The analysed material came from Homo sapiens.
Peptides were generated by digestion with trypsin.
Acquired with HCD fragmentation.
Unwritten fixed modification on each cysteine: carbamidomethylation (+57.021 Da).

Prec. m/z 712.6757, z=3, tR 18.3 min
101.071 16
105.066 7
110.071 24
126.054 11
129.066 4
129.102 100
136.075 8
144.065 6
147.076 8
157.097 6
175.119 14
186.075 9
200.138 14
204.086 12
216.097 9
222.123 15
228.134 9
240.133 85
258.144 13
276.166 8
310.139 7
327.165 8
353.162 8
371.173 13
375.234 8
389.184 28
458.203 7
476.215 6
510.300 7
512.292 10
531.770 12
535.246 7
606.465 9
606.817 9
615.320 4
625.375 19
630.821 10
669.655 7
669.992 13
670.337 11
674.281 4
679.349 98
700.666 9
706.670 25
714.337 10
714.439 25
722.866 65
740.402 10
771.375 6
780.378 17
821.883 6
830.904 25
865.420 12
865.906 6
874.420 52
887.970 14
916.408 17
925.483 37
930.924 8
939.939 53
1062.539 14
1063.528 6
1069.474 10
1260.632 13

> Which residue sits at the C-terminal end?
Arginine, R.

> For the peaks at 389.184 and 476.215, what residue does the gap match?
Observed 87.031, residue mass 87.032, matched to serine (S).

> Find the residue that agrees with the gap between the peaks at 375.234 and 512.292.
A gap of 137.058 fits histidine (H), residue mass 137.059.

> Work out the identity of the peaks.
175.119 -> y1, 276.166 -> y2, 375.234 -> y3, 512.292 -> y4, 625.375 -> y5, 740.402 -> y6, 925.483 -> y8, 1062.539 -> y9, 531.770 -> y9++, 1260.632 -> y11, 630.821 -> y11++, 679.349 -> y12++, 722.866 -> y13++, 780.378 -> y14++, 830.904 -> y15++, 874.420 -> y16++, 939.939 -> y17++, 669.655 -> y18+++, 258.144 -> b2, 389.184 -> b3, 476.215 -> b4, 930.924 -> b17++, 771.375 -> y14-H2O++, 865.420 -> y16-H2O++, 865.906 -> y16-NH3++, 240.133 -> b2-H2O, 371.173 -> b3-H2O, 458.203 -> b4-H2O, 674.281 -> b6-H2O, 706.670 -> precursor-H2O+++, 101.071 -> imm(Q), 110.071 -> imm(H), 669.992 -> y18+++ iso1

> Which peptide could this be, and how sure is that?
EKMSTDSPPTHGQDIHVTR
Probability: 0.99